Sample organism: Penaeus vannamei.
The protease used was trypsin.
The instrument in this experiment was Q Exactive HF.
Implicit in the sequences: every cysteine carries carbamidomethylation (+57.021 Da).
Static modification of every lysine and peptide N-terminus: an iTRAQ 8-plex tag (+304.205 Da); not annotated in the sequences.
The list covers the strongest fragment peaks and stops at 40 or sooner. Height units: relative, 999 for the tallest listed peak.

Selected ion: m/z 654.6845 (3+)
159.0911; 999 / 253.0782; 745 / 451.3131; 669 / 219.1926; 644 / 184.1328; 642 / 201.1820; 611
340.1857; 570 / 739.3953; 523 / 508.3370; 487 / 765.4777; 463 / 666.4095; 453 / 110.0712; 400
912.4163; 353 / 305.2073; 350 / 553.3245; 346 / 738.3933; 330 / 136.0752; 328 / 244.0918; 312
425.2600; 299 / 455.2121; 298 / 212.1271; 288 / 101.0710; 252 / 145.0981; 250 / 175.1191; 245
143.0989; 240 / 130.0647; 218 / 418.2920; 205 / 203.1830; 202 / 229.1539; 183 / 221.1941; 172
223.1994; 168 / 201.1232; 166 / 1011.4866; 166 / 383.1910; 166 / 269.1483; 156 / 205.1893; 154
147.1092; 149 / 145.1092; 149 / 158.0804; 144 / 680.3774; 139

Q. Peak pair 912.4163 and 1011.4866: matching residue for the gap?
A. For a gap of 99.0703, the match is valine (V), with residue mass 99.0684.

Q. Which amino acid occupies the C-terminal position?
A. Arginine (R).

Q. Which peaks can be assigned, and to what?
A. y1 at 175.1191, y3 at 425.2600, y7 at 912.4163, y8 at 1011.4866, b2 at 553.3245, b3 at 666.4095, b4 at 765.4777, imm(H) at 110.0712, imm(W) at 159.0911

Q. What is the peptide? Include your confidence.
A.
- TFLVWVNEEDHLR: 0.99